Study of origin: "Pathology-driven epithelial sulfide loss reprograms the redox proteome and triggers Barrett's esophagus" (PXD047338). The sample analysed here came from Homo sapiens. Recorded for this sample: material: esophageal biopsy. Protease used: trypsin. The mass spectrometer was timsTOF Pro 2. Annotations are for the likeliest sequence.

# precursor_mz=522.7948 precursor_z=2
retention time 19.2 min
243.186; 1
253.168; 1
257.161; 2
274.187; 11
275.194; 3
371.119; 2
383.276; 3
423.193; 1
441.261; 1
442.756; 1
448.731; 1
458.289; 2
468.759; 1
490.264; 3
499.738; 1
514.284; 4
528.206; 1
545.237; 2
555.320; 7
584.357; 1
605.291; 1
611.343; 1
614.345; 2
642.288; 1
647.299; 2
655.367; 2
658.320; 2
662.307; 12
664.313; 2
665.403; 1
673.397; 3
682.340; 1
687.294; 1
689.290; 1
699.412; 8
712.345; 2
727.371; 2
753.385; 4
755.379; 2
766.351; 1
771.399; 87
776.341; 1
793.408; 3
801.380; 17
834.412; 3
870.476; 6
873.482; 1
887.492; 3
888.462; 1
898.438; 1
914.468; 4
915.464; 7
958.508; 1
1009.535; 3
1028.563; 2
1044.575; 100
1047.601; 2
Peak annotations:
mz,ion
257.16,y2-NH3
274.19,y2
383.28,b3
490.26,y4
514.28,precursor-NH3²⁺
555.32,b5
605.29,y5
662.31,y6
753.39,b7-H2O
771.40,b7
801.38,y7-NH3
870.48,b8
914.47,y8-NH3
1044.58,precursor
First choice: LLRGDTDVR
Confidence in the match: 0.99
Formula: C43H77N15O15
Theoretical neutral mass: 1043.5724 Da
Precursor error: +2.6 ppm
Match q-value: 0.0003
Taxon: Homo sapiens
Neutral mass: 1043.575 Da
Order not shown by the fragments: L1-R3, T6-D7